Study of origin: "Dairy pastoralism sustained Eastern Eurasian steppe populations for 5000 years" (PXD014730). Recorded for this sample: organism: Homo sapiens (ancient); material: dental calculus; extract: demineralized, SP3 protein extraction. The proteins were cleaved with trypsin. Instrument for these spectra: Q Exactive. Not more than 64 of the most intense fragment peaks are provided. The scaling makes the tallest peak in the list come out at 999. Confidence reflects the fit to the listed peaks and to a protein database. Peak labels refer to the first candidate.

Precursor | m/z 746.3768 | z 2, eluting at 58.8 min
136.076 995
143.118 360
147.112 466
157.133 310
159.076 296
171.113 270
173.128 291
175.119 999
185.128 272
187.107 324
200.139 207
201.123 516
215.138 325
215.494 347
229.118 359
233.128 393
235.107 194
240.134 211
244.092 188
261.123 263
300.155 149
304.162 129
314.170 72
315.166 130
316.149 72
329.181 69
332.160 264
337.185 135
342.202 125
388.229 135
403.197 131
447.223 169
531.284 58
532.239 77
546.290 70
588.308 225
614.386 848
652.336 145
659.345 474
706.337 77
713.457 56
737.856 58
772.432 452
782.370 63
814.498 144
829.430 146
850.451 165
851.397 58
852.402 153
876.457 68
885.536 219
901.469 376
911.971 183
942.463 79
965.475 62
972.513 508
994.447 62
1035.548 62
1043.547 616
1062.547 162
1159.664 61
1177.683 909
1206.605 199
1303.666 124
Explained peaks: 175.119: y1, 388.229: y4, 588.308: y6, 659.345: y7, 772.432: y8, 901.469: y9, 972.513: y10, 1043.547: y11, 1206.605: y12, 1303.666: y13, 652.336: y13²⁺, 737.856: precursor-NH3²⁺, 314.170: internal AQ[Deamidated]L, 332.160: internal PYA, 403.197: internal PYAA, 532.239: internal PYAAQ[Deamidated], 136.076: immonium Y
Likeliest peptide: STPYAAQ[Deamidated]LAAEAAAR (99%)
Modified residues: deamidation on Q7 | Explained intensity: 36% | Backbone bonds with an ion: 10 of 14 | Precursor neutral mass: 1490.739 Da